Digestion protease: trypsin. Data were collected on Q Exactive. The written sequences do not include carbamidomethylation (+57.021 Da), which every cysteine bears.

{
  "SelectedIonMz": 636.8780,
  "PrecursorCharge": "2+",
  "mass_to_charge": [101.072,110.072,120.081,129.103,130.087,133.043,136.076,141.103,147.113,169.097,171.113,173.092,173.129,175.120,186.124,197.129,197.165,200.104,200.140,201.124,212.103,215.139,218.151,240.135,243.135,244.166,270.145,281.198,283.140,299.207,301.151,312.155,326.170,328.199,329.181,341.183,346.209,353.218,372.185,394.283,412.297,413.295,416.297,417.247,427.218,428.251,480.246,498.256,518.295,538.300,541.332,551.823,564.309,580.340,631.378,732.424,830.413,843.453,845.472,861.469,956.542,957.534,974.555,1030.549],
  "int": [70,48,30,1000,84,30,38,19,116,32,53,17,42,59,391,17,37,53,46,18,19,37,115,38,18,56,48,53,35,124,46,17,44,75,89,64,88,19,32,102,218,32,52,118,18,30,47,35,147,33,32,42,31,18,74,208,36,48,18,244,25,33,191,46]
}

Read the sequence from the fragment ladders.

The precursor sits at m/z 636.8780 with charge 2+, so the neutral mass is 1271.741 Da.

The y series goes from the C-terminus, and its starting value is water plus a proton (19.018):
y1 147.113: +128.095 = K
y2 218.151: +71.038 = A
y3 346.209: +128.058 = Q
y4 417.247: +71.038 = A
y5 518.295: +101.048 = T
y6 631.378: +113.083 = L/I
y7 732.424: +101.046 = T
y8 861.469: +129.045 = E
y9 974.555: +113.086 = L/I
Difference between MH+ and the last y ion: 298.19 = an unassigned stretch

b series (read from the N-terminus; start 1.007, a proton):
b2 171.113: +170.106 = perhaps A + V, or G + L/I (order unknown)
b3 299.207: +128.094 = K
b4 412.297: +113.090 = L/I
b5 541.332: +129.035 = E

So far the sequence reads {170.106}KLETLTAQAK, with masses in place of the unread parts. Each L may be isoleucine.

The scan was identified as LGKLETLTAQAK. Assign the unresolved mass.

170.106 = LG (calculated 170.106)
Its calculated mass is 1271.745 Da, and the precursor gives 1271.741.

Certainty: 0.99
Fragment assignments:
101.072	imm Q
129.103	y1-H2O
130.087	y1-NH3
147.113	y1
171.113	b2
173.092	internal TA
186.124	internal GK
197.129	internal TL-H2O
200.104	internal AQ
200.140	y2-H2O
201.124	y2-NH3
215.139	internal TL
218.151	y2
243.135	internal LE
281.198	b3-H2O
283.140	internal TAQ-H2O
299.207	b3
301.151	internal TAQ
328.199	y3-H2O
329.181	y3-NH3
346.209	y3
394.283	b4-H2O
412.297	b4
417.247	y4
428.251	internal GKLE
518.295	y5
541.332	b5
551.823	y10²⁺
580.340	y11²⁺
631.378	y6
732.424	y7
843.453	y8-H2O
861.469	y8
956.542	y9-H2O
957.534	y9-NH3
974.555	y9